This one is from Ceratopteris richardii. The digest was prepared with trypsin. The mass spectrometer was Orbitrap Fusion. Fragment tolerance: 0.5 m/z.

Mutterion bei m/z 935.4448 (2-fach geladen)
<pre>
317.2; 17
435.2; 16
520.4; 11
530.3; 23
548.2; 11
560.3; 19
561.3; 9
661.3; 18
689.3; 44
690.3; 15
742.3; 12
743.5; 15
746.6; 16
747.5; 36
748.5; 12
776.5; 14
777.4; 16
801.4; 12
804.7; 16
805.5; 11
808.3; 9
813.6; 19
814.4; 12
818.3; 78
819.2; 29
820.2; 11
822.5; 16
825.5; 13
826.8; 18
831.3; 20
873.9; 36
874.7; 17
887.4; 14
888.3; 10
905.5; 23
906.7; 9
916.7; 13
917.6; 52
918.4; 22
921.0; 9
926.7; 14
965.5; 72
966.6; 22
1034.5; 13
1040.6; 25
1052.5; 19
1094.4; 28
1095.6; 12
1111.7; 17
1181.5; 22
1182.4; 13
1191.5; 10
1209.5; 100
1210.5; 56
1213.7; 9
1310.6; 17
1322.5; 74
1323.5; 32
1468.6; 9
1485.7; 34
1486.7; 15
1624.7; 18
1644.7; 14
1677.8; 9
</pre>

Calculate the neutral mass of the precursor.
1868.875 Da, the result of (m/z minus 1.00728) times 2.

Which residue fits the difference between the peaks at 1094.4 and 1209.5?
Peak-to-peak difference 115.1; matches aspartate (D), residue mass 115.0.

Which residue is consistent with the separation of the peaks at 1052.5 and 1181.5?
Gap: 129.0 | Match: glutamate (E) | Residue mass: 129.0

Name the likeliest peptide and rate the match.
1. LISAYLDEFEENEAAR - confident, 99%

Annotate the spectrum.
317.2 is y(3), 530.3 is b(5)-H2O, 548.2 is b(5), 560.3 is y(5), 561.3 is y(5) 13C, 661.3 is b(6), 689.3 is y(6), 690.3 is y(6) 13C, 743.5 is y(12)^2+, 776.5 is b(7), 801.4 is y(7)-NH3, 818.3 is y(7), 819.2 is y(7) 13C, 822.5 is y(14)^2+, 887.4 is b(8)-H2O, 905.5 is b(8), 906.7 is b(8) 13C, 926.7 is prec-H2O^2+, 965.5 is y(8), 966.6 is y(8) 13C, 1034.5 is b(9)-H2O, 1052.5 is b(9), 1094.4 is y(9), 1095.6 is y(9) 13C, 1181.5 is b(10), 1182.4 is b(10) 13C, 1191.5 is y(10)-H2O, 1209.5 is y(10), 1210.5 is y(10) 13C, 1310.6 is b(11), 1322.5 is y(11), 1323.5 is y(11) 13C, 1468.6 is y(12)-NH3, 1485.7 is y(12), 1486.7 is y(12) 13C, 1624.7 is b(14), 1677.8 is b(15)-H2O

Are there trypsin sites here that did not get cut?
None were missed.

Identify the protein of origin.
Peptidase M16C associated domain-containing protein (KP509_22G008200, A0A8T2S2I4), residues 335 to 350 (not unique: other genes encoding it, 4).

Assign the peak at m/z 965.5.
For m/z 965.5, the assignment is y(8): the last 8 residues (FEENEAAR), charge 1+.

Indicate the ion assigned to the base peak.
At m/z 1209.5: y(10), corresponding to the last 10 residues (DEFEENEAAR), charge 1+.